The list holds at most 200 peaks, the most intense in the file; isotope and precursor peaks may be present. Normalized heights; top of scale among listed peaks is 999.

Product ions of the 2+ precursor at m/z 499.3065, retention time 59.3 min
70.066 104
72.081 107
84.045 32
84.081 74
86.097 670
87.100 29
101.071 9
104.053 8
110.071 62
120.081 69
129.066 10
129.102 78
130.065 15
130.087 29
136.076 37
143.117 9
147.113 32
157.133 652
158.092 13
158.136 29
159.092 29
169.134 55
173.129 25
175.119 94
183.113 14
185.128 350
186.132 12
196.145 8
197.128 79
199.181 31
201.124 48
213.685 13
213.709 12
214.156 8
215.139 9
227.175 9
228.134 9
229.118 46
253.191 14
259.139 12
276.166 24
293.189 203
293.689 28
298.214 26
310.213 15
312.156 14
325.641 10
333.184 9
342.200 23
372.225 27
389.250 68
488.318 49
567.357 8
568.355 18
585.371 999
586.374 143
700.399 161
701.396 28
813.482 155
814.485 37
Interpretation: ALLDPVITR [99%]
PTMs: none; Molecular formula: C45H80N12O13; Explained intensity: 87%; Cleavages seen: 7 of 8; Observed mass: 996.598 Da; Order not fixed by the main ion series: A1-L2
Annotation:
175.119,y1 +R
276.166,y2 +T
389.250,y3 +I
488.318,y4 +V
585.371,y5 +P
293.189,y5++
700.399,y6 +D
813.482,y7 +L
185.128,b2 +AL
298.214,b3 +L
158.092,y1-NH3
259.139,y2-NH3
372.225,y3-NH3
567.357,y5-H2O
157.133,a2
169.134,internal PV-CO
197.128,internal PV
199.181,internal LL-CO
201.124,internal LD-CO
215.139,internal IT
227.175,internal LL
229.118,internal LD
310.213,internal PVI
312.156,internal DPV
342.200,internal LLD
70.066,imm P
72.081,imm V
86.097,imm L/I
87.100,imm L/I isotope
158.136,a2 isotope
186.132,b2 isotope
293.689,y5++ isotope
586.374,y5 isotope
701.396,y6 isotope
814.485,y7 isotope

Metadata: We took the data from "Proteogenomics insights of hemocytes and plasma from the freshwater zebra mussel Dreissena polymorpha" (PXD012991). Species of origin: Dreissena polymorpha. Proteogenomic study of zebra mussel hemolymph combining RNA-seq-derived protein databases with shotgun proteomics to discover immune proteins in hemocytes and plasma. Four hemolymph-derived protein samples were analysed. Digestion: trypsin. Acquisition was done on Q Exactive.